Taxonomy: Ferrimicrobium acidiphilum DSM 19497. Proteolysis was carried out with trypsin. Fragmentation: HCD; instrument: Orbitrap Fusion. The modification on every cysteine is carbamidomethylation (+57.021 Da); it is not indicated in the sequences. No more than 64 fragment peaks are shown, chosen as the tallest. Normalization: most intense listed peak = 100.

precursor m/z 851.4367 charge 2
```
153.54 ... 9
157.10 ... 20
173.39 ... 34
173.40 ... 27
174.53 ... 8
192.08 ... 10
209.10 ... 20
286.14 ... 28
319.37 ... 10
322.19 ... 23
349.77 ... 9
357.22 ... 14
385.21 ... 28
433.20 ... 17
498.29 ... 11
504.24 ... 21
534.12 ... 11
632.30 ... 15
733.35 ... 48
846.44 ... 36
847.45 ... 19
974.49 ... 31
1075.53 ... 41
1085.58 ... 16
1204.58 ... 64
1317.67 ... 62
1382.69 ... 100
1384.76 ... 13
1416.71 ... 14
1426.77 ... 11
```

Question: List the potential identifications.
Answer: GVEVLETQLTQAREE [firm]

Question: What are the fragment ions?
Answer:
ion	m/z
b2	157.10
b3	286.14
a4	357.22
b4	385.21
y3	433.20
b5	498.29
y4	504.24
y5	632.30
y6	733.35
y7	846.44
y8	974.49
y9	1075.53
y10	1204.58
y11	1317.67
y12	1416.71

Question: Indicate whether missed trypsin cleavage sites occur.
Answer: The peptide has 1, after R13.

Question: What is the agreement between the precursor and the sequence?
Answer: The calculated m/z is 851.4363, so the error is +0.4 ppm.